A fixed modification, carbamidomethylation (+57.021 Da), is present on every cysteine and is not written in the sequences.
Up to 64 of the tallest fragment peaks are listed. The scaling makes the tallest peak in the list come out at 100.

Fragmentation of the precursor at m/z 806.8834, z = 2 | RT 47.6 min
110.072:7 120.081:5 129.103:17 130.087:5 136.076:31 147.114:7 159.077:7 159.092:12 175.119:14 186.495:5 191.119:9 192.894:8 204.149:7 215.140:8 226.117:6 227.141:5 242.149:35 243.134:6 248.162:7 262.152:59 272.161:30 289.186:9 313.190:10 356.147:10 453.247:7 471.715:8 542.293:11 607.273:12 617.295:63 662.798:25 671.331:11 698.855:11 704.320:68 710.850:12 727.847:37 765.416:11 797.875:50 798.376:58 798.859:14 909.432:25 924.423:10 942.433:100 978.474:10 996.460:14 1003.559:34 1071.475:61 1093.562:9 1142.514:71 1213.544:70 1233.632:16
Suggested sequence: SALQAAEHTSPEESR
Confidence in the match: 99%
Bonds covered: 10 of 14
Taxon: Homo sapiens
Order taken from the database: S1-A2, H8-T9, P11-E13
Fragment ions: 942.433 y8, 1142.514 y10, 1213.544 y11, 704.320 y6, 617.295 y5, 1071.475 y9, 262.152 y2, 798.376 precursor-NH3²⁺, 797.875 precursor-H2O²⁺, 727.847 y13²⁺, 242.149 int LQ, 272.161 b3, 662.798 y12-NH3²⁺, 909.432 b9, 175.119 y1, 996.460 b10, 607.273 y11²⁺, 671.331 b7, 542.293 b6, 356.147 int PEE, 978.474 b10-H2O, 924.423 y8-H2O, 313.190 int ALQ, 471.715 y8²⁺, 453.247 b5-H2O, 110.072 imm. H, 159.077 b2

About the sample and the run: The sample derives from Homo sapiens. Peptide fragmentation: HCD.